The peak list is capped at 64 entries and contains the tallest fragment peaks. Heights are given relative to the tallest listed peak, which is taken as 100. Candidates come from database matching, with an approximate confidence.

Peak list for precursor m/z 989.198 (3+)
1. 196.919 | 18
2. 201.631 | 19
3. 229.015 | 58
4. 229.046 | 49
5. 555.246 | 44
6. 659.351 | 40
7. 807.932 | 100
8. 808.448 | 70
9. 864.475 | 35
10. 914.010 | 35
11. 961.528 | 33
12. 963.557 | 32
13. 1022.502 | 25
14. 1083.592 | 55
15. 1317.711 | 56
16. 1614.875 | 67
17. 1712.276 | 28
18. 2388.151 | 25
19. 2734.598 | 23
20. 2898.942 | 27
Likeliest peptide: (pyro)-QEINSPTSTVVVIPSIPHPSLNHGFLAK [good]
Formula: C135H213N35O40
Bonds covered: 7 of 27
Protein match: Neurobeachin (NBEA, Q8NFP9)
Position in protein: 1602-1629
Neutral mass: 2964.572 Da
Residues whose order the peaks leave open: Q1-S5, P6-V10, P14-I16, P17-H18, P19-K28
Peaks accounted for:
1. 196.919 | 18 (none)
2. 201.631 | 19 (none)
3. 229.015 | 58 (none)
4. 229.046 | 49 (none)
5. 555.246 | 44 (b5)
6. 659.351 | 40 (y12(2+))
7. 807.932 | 100 (y15(2+))
8. 808.448 | 70 (none)
9. 864.475 | 35 (y16(2+))
10. 914.010 | 35 (y17(2+))
11. 961.528 | 33 (none)
12. 963.557 | 32 (y18(2+))
13. 1022.502 | 25 (none)
14. 1083.592 | 55 (y10)
15. 1317.711 | 56 (y12)
16. 1614.875 | 67 (y15)
17. 1712.276 | 28 (none)
18. 2388.151 | 25 (none)
19. 2734.598 | 23 (none)
20. 2898.942 | 27 (none)

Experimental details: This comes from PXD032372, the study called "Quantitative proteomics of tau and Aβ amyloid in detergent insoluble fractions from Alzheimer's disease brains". The sample under study is from Homo sapiens. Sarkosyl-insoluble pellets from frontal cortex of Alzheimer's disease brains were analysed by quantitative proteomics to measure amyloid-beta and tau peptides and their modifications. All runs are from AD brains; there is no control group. The sample: material: frontal cortex; clinical group: Alzheimer's disease. Digestion of the proteins employed trypsin. Fragmentation by HCD; spectra measured on Orbitrap Eclipse.